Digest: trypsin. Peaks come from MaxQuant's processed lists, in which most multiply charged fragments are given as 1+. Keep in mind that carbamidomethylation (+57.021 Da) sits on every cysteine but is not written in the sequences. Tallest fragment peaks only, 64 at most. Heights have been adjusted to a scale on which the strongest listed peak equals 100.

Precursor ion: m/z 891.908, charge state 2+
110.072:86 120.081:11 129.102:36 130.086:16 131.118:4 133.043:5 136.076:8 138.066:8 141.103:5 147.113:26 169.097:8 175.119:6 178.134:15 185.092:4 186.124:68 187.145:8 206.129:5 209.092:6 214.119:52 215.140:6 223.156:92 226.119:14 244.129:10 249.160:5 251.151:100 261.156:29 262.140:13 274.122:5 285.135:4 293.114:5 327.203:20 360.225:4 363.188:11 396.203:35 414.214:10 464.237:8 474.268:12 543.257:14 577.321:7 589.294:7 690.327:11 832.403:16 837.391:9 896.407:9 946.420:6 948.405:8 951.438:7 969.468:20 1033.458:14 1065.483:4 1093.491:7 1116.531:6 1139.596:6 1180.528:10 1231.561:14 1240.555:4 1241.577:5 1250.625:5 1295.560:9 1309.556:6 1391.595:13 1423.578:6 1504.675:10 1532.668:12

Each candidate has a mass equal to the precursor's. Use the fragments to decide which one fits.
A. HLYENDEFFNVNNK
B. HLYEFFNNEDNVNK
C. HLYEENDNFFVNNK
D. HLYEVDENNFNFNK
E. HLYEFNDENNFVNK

Candidate B: HLYEFFNNEDNVNK. The counts of b and y ions that match are 9 for A, 17 for B, 9 for C, 7 for D and 11 for E.

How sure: confident
Marked peaks: 147.113 [y1]; 261.156 [y2]; 360.225 [y3]; 474.268 [y4]; 589.294 [y5]; 946.420 [y8]; 1093.491 [y9]; 1240.555 [y10]; 1532.668 [y12]; 251.151 [b2]; 414.214 [b3]; 543.257 [b4]; 690.327 [b5]; 837.391 [b6]; 951.438 [b7]; 1065.483 [b8]; 1309.556 [b10]; 129.102 [y1-H2O]; 130.086 [y1-NH3]; 244.129 [y2-NH3]; 396.203 [b3-H2O]; 223.156 [a2]; 186.124 [NV-CO internal]; 214.119 [NV internal]; 293.114 [YE internal]; 110.072 [imm. H]; 120.081 [imm. F]; 136.076 [imm. Y]